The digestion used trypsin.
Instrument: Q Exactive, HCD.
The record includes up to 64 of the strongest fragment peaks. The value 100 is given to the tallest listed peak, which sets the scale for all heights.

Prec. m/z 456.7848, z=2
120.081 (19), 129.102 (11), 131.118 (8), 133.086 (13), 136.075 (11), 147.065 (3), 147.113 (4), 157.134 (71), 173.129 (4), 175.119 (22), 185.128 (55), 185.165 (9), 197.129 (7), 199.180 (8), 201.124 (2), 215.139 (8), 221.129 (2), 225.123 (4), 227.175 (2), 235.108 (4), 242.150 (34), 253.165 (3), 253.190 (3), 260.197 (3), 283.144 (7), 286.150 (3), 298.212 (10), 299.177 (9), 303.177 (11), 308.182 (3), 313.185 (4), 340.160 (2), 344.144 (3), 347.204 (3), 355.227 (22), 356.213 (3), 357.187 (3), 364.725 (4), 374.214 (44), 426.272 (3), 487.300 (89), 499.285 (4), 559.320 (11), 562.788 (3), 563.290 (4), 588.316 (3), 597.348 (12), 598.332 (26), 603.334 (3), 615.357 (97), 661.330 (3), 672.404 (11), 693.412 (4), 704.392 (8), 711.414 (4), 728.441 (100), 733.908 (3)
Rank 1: ALLQLAQR
Est. probability: 0.99
Other candidates: none in contention
Modified residues: none; Calculated mass: 911.5553 Da; Mass error: -0.2 ppm; Neutral mass: 911.555 Da; Order not shown by the fragments: A1-L2
Peaks accounted for: 728.44 = y6, 615.36 = y5, 487.30 = y4, 157.13 = a2, 185.13 = b2, 374.21 = y3, 242.15 = LQ internal, 598.33 = y5-NH3, 175.12 = y1, 303.18 = y2, 298.21 = b3, 199.18 = LL-CO internal, 711.41 = y6-NH3, 364.73 = y6^2, 313.19 = QLA internal, 357.19 = y3-NH3, 308.18 = y5^2, 356.21 = y6-NH3^2, 286.15 = y2-NH3, 426.27 = b4, 227.18 = LL internal